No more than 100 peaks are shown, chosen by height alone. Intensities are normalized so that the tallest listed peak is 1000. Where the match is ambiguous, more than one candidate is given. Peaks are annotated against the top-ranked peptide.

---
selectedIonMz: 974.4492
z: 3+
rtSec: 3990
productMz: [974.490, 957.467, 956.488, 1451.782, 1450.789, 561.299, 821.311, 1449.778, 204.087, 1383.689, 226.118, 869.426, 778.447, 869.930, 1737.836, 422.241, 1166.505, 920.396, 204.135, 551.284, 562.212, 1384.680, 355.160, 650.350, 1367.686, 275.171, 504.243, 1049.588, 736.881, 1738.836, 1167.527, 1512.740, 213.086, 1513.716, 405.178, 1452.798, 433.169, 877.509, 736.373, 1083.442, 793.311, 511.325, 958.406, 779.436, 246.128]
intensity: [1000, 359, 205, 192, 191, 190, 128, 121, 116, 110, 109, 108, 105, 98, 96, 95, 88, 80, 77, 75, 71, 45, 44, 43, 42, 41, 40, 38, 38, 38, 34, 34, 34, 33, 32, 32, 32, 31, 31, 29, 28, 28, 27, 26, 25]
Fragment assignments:
204.135,y2
275.171,y3
422.241,y4
551.284,y5
650.350,y6
778.447,y7
877.509,y8
1383.689,y13
1512.740,y14
1737.836,y16
869.426,y16++
821.311,b7
920.396,b8
1083.442,b9
355.160,int(PQE)
405.178,int(EFAG)
433.169,int(PDGY)
562.212,int(PDGYE)
869.930,y16++ 13C
1738.836,y16 13C
Peptide: VPDGYEC(+57.02)VYTPQEGGDNYVKVEFAGK (near certain)
PTMs: carbamidomethylation on C7 | Calculated mass: 2920.3225 Da | Error: +1.1 ppm | Share of listed intensity explained: 31% | Cleavages seen: 13 of 25 | Measured neutral mass: 2920.326 Da | Order not fixed by the main ion series: V1-C7, P11-Q12, G14-Y18, G25-K26

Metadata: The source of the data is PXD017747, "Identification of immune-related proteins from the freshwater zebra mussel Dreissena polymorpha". The sample derives from Dreissena polymorpha. The proteins underwent trypsin digestion. Instrument used: Q Exactive HF.